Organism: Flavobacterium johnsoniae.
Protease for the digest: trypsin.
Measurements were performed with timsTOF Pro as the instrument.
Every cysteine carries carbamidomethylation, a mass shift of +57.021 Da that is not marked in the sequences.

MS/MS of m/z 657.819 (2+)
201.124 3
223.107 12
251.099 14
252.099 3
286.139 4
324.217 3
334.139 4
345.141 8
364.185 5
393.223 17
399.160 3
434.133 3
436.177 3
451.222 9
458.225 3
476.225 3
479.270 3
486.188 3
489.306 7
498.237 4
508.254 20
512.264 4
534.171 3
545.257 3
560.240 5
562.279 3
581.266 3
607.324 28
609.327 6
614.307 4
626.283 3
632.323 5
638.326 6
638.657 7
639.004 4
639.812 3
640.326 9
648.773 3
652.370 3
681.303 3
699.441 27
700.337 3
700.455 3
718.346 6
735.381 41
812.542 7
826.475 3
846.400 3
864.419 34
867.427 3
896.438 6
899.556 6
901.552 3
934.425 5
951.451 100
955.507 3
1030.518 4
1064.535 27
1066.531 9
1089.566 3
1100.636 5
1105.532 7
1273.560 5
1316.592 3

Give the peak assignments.
201.124 (internal-IS), 223.107 (a2), 251.099 (b2), 334.139 (internal-DFA), 345.141 (internal-SEQ), 364.185 (b3), 393.223 (y3), 451.222 (b4), 458.225 (internal-ISEQ), 476.225 (y8++), 508.254 (y4), 607.324 (y5), 614.307 (y10++), 718.346 (y6-NH3), 735.381 (y6), 846.400 (y7-H2O), 864.419 (y7), 934.425 (y8-NH3), 951.451 (y8), 1064.535 (y9)

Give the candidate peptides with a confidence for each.
SYISEQVDFAR, probability 99%

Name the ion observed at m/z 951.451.
The ion observed at m/z 951.451 is y8. It represents the last 8 residues (SEQVDFAR), charge 1+.

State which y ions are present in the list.
y3, y4, y5, y6, y7, y8, y9 and y10.